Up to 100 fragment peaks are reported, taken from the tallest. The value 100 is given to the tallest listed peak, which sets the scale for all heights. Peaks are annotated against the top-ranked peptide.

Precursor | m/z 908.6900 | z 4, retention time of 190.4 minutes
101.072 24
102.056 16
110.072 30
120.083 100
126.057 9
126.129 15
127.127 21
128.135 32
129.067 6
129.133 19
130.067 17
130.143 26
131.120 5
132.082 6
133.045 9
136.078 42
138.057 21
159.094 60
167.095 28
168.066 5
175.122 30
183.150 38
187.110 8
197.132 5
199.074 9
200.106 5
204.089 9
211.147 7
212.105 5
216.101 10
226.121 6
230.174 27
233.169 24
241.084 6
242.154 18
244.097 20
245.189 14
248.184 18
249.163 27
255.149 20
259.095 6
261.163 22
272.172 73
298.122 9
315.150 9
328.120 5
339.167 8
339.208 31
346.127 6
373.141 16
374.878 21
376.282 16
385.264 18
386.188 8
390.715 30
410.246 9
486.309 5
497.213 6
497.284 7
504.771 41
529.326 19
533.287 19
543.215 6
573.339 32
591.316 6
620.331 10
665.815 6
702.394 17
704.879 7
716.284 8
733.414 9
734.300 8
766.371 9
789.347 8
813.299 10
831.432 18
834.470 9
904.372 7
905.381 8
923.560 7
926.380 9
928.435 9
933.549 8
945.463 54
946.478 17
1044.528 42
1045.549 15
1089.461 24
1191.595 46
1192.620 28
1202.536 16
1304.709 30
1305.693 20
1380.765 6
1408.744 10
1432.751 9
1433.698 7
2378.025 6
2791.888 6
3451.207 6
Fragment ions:
- imm(F), 120.083
- y2+, 272.172
- imm(W), 159.094
- y8+, 945.463
- y10+, 1191.595
- y9+, 1044.528
- imm(Y), 136.078
- y5+, 573.339
- internal PIQ, 339.208
- y1+, 175.122
- imm(H), 110.072
- y11+, 1304.709
- a2+, 249.163
- b10+, 1089.461
- imm(Q), 101.072
- y2-NH3+, 255.149
- y7+, 831.432
- y3+, 385.264
- y6+, 702.394
- b11+, 1202.536
- imm(E), 102.056
- internal NEE, 373.141
- y8-NH3+, 928.435
- y12+, 1432.751
- internal PIQA, 410.246
- imm(C(cam)), 133.045
- b7+, 789.347
- internal QAW, 386.188
- b8+ iso1, 905.381
- b8+, 904.372
- internal EES, 346.127
- b12++, 665.815
- y4+, 486.309
- internal EES-H2O, 328.120
Putative IDs: {"YLC(cam)GAHSDGQLQEGSPIQAWQLFVNEESTIPR isolated at M+1": 0.85}
Mods: carbamidomethylation on C3
Chemical formula: C159H240N44O52S
Theoretical neutral mass: 3629.7209 Da
Intensity explained: 49%
Bonds covered: 17 of 31
Source protein: Polymeric immunoglobulin receptor (PIGR, P01833)
Location: 323-354
Taxon: Homo sapiens
Neutral mass: 3630.731 Da (M+1 peak)
Residues the ladder does not order: Y1-S7, G9-Q10, E13-W20

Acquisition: The origin of the sample is Homo sapiens. Recorded for this sample: material: induced sputum supernatant. The enzyme used for digestion was trypsin. Tandem mass spectra were obtained by HCD.